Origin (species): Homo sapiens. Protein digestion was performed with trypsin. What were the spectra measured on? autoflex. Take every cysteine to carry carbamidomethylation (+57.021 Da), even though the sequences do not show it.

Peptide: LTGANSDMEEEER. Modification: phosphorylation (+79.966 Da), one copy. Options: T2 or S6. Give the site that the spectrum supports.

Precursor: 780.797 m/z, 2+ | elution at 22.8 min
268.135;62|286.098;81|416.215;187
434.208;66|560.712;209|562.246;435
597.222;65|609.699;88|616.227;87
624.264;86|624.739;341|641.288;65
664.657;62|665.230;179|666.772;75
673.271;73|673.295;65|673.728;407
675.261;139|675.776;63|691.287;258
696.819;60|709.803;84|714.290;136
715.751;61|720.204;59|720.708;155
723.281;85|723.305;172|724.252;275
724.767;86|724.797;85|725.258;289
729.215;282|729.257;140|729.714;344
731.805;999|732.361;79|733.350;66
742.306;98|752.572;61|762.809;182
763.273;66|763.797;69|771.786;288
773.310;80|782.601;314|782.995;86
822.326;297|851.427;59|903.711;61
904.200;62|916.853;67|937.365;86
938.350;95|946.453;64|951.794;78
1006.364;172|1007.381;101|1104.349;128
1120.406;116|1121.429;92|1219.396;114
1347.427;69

y9^2 at 609.699, y11^2 at 673.728 and y8 at 1104.349 can be matched with the modification on S6, but not with it on T2. It is on S6, making the peptide LTGANS[+79.9663]DMEEEER.

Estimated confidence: 0.99
Annotated peaks: 560.712 (y9-H3PO4^2), 562.246 (y4), 609.699 (y9^2), 624.739 (y11-H3PO4^2), 641.288 (b7-H3PO4), 673.271 (y5-H2O), 673.728 (y11^2), 675.261 (y12-H3PO4^2), 691.287 (y5), 724.252 (y12^2), 731.805 (precursor-H3PO4^2), 771.786 (precursor-H2O^2), 822.326 (y6), 1006.364 (y8-H3PO4), 1104.349 (y8), 1120.406 (y9-H3PO4)